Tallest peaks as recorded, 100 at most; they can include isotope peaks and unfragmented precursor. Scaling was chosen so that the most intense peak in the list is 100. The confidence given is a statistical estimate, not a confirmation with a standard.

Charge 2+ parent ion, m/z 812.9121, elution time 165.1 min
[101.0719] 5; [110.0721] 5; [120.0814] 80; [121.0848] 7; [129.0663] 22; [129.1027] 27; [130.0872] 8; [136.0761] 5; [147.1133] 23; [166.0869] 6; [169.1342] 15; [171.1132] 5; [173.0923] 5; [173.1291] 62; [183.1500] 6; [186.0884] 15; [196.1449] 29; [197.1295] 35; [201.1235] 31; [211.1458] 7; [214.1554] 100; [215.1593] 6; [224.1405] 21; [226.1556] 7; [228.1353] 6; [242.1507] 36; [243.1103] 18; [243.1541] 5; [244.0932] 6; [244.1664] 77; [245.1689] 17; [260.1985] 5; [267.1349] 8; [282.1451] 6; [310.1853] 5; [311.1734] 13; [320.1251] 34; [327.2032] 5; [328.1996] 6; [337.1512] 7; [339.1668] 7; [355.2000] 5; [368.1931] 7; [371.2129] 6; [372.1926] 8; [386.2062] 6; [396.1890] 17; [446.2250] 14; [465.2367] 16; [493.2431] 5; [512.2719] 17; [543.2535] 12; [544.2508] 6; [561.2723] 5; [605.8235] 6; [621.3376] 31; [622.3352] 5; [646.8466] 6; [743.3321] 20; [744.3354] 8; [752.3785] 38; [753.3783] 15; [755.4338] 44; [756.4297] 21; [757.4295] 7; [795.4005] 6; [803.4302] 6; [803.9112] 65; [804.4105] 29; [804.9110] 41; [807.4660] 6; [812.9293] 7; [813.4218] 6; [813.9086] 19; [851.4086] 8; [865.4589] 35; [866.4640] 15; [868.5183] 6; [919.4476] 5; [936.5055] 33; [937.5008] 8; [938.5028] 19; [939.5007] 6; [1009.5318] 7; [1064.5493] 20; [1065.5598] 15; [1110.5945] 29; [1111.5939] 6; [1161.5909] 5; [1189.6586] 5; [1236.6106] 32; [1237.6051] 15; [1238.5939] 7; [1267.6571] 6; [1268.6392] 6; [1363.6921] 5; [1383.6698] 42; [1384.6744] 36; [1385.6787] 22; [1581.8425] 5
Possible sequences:
1. QIFGDQALMRPTTF (firm)
Mods: none
Elemental formula: C73H113N19O21S
Calculated mass: 1623.8079 Da
Bonds covered: 10 of 13
Protein match: Regulator of MON1-CCZ1 complex (RMC1, Q96DM3)
Species: Homo sapiens
Neutral mass: 1623.810 Da
Ion assignments:
a1 101.0719
F immonium 120.0814
F immonium+i 121.0848
y1 166.0869
a2 214.1554
a2+i 215.1593
b2-H2O 224.1405
b2 242.1507
b2+i 243.1541
int. DQ 244.0932
y2 267.1349
int. FGD 320.1251
b3-H2O 371.2129
b3-NH3 372.1926
y4 465.2367
b5-H2O 543.2535
b5 561.2723
y5 621.3376
y5+i 622.3352
b7-NH3 743.3321
b7-NH3+i 744.3354
y6 752.3785
y6+i 753.3783
precursor-H2O^2 803.9112
precursor-H2O^2+i 804.4105
precursor-H2O^2+2i 804.9110
y7 865.4589
y7+i 866.4640
y8 936.5055
y8+i 937.5008
y9 1064.5493
y9+i 1065.5598
y11 1236.6106
y11+i 1237.6051
y12 1383.6698
y12+i 1384.6744
y12+2i 1385.6787

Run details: The biological source of the sample is Homo sapiens. The peptide ions were fragmented by HCD.